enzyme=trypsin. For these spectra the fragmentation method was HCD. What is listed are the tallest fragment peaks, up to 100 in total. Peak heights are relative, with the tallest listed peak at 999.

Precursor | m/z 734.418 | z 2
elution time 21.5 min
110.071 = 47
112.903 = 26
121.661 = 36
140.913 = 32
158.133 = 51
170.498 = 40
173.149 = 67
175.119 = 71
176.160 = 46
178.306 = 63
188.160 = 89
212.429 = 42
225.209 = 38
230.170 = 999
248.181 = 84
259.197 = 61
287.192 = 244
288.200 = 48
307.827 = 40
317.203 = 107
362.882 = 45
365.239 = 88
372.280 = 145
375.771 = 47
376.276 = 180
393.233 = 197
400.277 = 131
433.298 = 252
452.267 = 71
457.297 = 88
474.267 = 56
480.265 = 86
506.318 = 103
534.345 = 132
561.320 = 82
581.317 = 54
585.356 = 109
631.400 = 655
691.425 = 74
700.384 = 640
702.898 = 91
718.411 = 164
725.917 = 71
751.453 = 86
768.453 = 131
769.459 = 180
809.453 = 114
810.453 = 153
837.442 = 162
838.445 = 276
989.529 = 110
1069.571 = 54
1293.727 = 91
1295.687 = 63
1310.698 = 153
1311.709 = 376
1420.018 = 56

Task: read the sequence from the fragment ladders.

The precursor at m/z 734.418, charge 2+, has a neutral mass of 1466.821 Da.

y series, read from the C-terminus, beginning at water plus a proton (19.018):
y1 376.276: +357.258 = K(+229.16)
y2 433.298: +57.022 = G
y3 534.345: +101.047 = T
y4 631.400: +97.055 = P
y5 768.453: +137.053 = H
The last y ion falls 699.38 short of MH+, which corresponds to a gap (residues unknown)

b ladder from the N-terminus, baseline proton = 1.007:
b1 287.192: +286.185 = G with the terminal +229.16
b2 400.277: +113.085 = L/I
b3 457.297: +57.020 = G
b4 585.356: +128.059 = Q
b5 700.384: +115.028 = D
b6 837.442: +137.058 = H

The matching peptide is [TMT6plex]-GIGQDHPTGK[TMT6plex]; 1466.825 Da is its calculated mass. Note that the steps do not separate L from I.

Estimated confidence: 0.99
Interpreted peaks: y1 (376.276) | y2 (433.298) | y3 (534.345) | y4 (631.400) | y5 (768.453) | b1 (287.192) | b2 (400.277) | b3 (457.297) | b4 (585.356) | b5 (700.384) | b6 (837.442) | a1 (259.197) | a2 (372.280) | a6 (809.453) | imm(H) (110.071) | intact tag (230.170)